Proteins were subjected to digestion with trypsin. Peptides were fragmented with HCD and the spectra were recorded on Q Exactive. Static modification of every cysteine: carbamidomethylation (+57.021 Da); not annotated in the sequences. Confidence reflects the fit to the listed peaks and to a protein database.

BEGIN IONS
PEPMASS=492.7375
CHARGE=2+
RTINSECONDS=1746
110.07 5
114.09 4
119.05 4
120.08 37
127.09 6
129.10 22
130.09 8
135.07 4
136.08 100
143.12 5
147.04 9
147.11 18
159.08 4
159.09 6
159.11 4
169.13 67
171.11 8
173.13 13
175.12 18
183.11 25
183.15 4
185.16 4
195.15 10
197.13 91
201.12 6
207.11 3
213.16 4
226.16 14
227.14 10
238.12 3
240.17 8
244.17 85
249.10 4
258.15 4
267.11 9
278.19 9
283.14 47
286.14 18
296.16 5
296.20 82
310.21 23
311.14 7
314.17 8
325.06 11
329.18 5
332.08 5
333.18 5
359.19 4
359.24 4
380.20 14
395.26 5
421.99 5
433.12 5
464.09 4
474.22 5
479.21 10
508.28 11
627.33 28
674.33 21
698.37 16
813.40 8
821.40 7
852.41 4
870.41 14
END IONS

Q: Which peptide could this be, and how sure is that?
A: YFSIDDPK
ID confidence: 0.99

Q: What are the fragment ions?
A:
- F immonium, 120.08
- y1-H2O, 129.10
- y1-NH3, 130.09
- Y immonium, 136.08
- y1, 147.11
- y2-H2O, 226.16
- y2-NH3, 227.14
- y2, 244.17
- a2, 283.14
- b2, 311.14
- y3, 359.19
- y4, 474.22
- y6, 674.33
- y7, 821.40

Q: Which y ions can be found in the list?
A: y1, y2, y3, y4, y6 and y7.